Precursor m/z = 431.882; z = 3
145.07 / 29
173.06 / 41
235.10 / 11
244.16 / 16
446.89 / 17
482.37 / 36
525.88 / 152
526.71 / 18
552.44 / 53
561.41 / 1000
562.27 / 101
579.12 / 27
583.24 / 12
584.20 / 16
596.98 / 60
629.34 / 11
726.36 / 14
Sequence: TAASATHAGDVHR - near certain, 99%
Modified residues: none
Calculated monoisotopic mass: 1292.6222 Da
Intensity explained: 85%
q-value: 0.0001
Protein match: DUF429 domain-containing protein (B9G79_13470, A0A1Z3NAM9)
Order taken from the database: A5-R13
What each peak is:
a2	145.07
b2	173.06
y9²⁺	482.37
y10²⁺	525.88
y11-H2O²⁺	552.44
y11²⁺	561.41
y12²⁺	596.98

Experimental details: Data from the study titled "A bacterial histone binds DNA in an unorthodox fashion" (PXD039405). The sample: organism: Bdellovibrio bacteriovorus; material: cells; extract: sucrose gradient top fraction (soluble cytosolic proteins); method: LTQ Orbitrap Velos, CID, 120 min stepped gradient. Digestion of the proteins employed trypsin. The data were collected using CID fragmentation. Fragment m/z values are accurate only to about 0.5.